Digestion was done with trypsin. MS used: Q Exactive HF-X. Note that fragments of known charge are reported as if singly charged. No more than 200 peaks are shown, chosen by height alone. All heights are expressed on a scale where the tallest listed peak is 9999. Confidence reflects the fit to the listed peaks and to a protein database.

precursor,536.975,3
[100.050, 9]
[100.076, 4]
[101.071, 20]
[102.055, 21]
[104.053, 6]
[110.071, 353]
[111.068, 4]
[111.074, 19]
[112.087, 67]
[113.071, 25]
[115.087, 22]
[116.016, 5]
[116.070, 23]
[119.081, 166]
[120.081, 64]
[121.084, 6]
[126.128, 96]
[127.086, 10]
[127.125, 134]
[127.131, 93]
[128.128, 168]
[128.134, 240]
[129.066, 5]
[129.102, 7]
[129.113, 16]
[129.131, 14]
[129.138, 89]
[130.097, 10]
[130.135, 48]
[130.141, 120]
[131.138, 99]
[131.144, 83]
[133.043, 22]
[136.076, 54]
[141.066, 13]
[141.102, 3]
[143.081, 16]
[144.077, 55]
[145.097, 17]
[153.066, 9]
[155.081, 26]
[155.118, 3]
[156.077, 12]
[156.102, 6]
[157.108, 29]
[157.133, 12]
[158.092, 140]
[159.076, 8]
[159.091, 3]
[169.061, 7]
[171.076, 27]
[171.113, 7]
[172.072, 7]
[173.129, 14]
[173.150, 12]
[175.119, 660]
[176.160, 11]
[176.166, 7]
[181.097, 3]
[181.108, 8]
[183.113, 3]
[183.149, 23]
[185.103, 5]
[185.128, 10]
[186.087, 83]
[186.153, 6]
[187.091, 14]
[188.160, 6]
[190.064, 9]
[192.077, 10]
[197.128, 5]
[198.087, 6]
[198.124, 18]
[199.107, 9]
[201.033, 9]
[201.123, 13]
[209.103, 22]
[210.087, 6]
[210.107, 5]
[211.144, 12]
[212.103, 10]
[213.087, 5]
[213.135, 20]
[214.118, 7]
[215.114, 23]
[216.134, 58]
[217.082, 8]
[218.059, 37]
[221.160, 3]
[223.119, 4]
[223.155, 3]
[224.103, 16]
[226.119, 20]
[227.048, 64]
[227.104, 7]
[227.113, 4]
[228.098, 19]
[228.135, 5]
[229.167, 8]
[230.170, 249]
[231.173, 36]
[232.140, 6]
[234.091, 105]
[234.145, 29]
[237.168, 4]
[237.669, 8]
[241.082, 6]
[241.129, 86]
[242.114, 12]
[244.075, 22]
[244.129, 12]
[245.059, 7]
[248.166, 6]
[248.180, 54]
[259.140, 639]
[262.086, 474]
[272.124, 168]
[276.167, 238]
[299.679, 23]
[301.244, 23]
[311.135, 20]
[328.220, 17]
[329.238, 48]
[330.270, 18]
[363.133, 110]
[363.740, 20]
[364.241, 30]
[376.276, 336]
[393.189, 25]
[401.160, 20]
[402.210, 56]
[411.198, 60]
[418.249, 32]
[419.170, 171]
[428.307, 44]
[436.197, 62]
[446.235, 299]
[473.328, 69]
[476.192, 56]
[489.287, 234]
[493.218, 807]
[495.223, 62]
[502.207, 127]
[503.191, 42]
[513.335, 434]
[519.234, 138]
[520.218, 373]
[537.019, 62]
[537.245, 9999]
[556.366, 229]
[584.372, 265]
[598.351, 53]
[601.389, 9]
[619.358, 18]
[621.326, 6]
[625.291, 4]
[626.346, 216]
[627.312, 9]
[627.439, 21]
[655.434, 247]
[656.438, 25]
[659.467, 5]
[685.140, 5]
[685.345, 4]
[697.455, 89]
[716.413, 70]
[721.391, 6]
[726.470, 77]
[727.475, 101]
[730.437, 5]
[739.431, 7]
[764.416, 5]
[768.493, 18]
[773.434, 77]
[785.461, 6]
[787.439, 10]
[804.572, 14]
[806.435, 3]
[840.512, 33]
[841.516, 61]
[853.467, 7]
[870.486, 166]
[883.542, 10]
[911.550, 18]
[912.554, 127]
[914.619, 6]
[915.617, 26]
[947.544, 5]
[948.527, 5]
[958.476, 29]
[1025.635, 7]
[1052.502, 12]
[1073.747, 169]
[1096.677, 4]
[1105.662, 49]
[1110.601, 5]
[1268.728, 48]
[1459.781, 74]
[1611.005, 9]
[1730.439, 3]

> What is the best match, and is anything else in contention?
1. [+229.1629]-STAHLPGPLLSMR (prob. 0.99)

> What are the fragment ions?
y1	175.119
imm. H	110.071
cleaved tag	230.170
tag reporter	128.134
b3	489.287
b4	626.346
tag reporter	128.128
y8	870.486
y1-NH3	158.092
tag reporter	127.125
tag reporter	130.141
tag reporter	131.138
tag reporter	126.128
tag reporter	127.131
tag reporter	129.138
tag reporter	131.144
y7	773.434
y6	716.413
imm. R-NH3	112.087
a4	598.351
tag reporter	130.135
cleaved tag 13C	231.173
b2	418.249
y1-H2O	157.108
y3	393.189
imm. H 13C	111.074
y5	619.358
imm. R	129.113
tag reporter	129.131
b5	739.431
y8-NH3	853.467
imm. M	104.053

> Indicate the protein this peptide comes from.
Rho guanine nucleotide exchange factor 10-like protein (ARHGEF10L, Q9HCE6), residues 1179 to 1191.

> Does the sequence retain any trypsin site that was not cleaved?
Missed sites: 0.

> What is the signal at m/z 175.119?
The ion observed at m/z 175.119 is y1. It represents the last residue (R), charge 1+.

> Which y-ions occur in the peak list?
y1, y3, y5, y6, y7 and y8.